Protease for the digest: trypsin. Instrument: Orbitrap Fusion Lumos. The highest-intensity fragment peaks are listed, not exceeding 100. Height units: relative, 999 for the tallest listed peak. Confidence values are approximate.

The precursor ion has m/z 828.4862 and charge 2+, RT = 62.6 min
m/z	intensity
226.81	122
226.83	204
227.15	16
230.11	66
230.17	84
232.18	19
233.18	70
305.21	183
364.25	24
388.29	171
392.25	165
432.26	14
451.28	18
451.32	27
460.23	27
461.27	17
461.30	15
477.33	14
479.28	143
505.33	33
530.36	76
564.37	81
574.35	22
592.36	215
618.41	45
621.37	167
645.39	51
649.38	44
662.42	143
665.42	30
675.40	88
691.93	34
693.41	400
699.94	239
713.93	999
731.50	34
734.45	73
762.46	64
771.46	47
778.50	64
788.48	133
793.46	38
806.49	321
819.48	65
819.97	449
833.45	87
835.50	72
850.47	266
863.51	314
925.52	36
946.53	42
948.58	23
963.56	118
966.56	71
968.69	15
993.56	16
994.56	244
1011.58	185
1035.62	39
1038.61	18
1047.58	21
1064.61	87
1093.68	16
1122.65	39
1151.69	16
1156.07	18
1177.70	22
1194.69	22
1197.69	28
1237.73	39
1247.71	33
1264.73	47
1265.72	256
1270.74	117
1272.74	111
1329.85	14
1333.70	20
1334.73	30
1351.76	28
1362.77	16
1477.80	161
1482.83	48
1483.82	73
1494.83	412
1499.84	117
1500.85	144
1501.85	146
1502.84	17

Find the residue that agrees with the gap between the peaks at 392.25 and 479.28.
Peak-to-peak difference 87.03; matches serine (S), residue mass 87.03.

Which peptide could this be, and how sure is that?
[+304.2071]-SSLTIGMK[+304.2071]PN (confident)

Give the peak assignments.
230.11: y(2) | 305.21: cleaved tag | 364.25: a(1) | 392.25: b(1) | 451.28: a(2) | 461.27: b(2)-H2O | 479.28: b(2) | 530.36: K[+304.2071]P internal | 564.37: a(3) | 574.35: b(3)-H2O | 592.36: b(3) | 621.37: GMK[+304.2071] internal | 645.39: y(3)-NH3 | 662.42: y(3) | 665.42: a(4) | 675.40: b(4)-H2O | 693.41: b(4) | 713.93: b(8)^2 | 734.45: IGMK[+304.2071] internal | 762.46: b(9)^2 | 778.50: a(5) | 788.48: b(5)-H2O | 793.46: y(4) | 806.49: b(5) | 819.48: parent-H2O^2 | 819.97: parent-NH3^2 | 833.45: y(5)-NH3 | 850.47: y(5) | 863.51: b(6) | 946.53: y(6)-NH3 | 963.56: y(6) | 966.56: a(7) | 994.56: b(7) | 1047.58: y(7)-NH3 | 1064.61: y(7) | 1247.71: y(9)-NH3 | 1264.73: y(9)

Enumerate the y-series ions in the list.
y2, y3, y4, y5, y6, y7 and y9.

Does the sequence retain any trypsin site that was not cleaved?
No.